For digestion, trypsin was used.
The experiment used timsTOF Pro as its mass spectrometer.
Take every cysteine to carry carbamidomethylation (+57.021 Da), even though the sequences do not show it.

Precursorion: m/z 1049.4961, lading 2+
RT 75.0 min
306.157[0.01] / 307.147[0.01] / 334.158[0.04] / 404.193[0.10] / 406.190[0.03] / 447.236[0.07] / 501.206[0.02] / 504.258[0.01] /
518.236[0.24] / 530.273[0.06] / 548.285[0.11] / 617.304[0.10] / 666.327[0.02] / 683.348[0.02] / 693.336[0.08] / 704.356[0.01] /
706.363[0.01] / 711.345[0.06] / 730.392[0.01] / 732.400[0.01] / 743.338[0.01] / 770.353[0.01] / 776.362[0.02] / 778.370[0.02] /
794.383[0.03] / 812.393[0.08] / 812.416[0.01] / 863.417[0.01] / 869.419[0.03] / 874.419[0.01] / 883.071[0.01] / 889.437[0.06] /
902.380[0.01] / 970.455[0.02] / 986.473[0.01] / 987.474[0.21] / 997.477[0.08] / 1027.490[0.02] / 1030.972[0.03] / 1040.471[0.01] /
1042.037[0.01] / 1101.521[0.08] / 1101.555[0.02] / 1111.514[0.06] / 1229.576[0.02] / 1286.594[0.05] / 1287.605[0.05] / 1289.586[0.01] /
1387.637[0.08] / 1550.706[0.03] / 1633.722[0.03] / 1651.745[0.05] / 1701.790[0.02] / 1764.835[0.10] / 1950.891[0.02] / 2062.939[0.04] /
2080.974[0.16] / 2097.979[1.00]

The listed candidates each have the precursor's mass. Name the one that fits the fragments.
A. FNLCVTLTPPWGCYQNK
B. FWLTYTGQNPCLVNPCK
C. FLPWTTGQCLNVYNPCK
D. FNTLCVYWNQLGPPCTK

Answer: B
Counting the matched b and y ions gives 1 for A, 22 for B, 5 for C and 1 for D.

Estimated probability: 99%
Assigned peaks: 307.147 (y2), 404.193 (y3), 518.236 (y4), 617.304 (y5), 730.392 (y6), 987.474 (y8), 1101.521 (y9), 1229.576 (y10), 1286.594 (y11), 1387.637 (y12), 1550.706 (y13), 1651.745 (y14), 1764.835 (y15), 1950.891 (y16), 334.158 (b2), 447.236 (b3), 548.285 (b4), 711.345 (b5), 812.393 (b6), 869.419 (b7), 997.477 (b8), 1111.514 (b9), 501.206 (y4-NH3), 970.455 (y8-NH3), 1633.722 (y14-H2O), 874.419 (y15-NH3++), 530.273 (b4-H2O), 693.336 (b5-H2O), 794.383 (b6-H2O), 306.157 (a2), 683.348 (a5), 2097.979 (p), 1287.605 (y11 isotope)